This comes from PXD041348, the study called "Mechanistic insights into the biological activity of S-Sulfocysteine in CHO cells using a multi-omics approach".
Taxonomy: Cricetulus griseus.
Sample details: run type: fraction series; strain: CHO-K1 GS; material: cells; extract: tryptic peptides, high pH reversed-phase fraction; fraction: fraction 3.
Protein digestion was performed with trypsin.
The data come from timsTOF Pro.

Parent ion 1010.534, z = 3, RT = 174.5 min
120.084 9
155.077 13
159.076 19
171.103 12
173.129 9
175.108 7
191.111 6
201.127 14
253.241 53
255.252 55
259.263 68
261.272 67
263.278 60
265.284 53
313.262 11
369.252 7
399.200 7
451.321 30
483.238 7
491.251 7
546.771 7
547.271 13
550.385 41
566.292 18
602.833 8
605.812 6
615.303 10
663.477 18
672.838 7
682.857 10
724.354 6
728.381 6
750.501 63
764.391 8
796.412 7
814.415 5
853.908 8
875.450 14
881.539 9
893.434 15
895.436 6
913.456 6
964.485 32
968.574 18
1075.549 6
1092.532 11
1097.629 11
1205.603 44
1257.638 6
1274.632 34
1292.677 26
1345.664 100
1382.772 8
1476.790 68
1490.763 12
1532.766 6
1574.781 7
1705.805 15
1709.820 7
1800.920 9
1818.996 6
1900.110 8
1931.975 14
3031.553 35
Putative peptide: [TMTpro]-C[Carbamidomethyl]TPTEAQLSAIDDLIESMSLVK[TMTpro]
Conf.: near certain, 99%
Modified residues: a TMTpro tag on the N-terminus, carbamidomethylation on C1 and a TMTpro tag on K22 | Elemental formula: C118[13C]14H223N27[15N]4O44S2 | Calculated mass: 3028.5958 Da | Explained intensity: 42% | Backbone bonds with an ion: 14 of 21 | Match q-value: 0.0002 | Precursor neutral mass: 3028.580 Da | Order not fixed by the main ion series: C1-T2, P3-T4, S9-I11, D12-I15
Peak identities: b10-H2O (1345.664), b11 (1476.790), y4 (750.501), b8 (1205.603), y2 (550.385), b9-H2O (1274.632), b6 (964.485), y1 (451.321), SA internal (159.076), b2 (566.292), y6 (968.574), y3 (663.477), b5 (893.434), y7 (1097.629), b7 (1092.532), y5 (881.539), b4 (764.391), b12-NH3 (1574.781)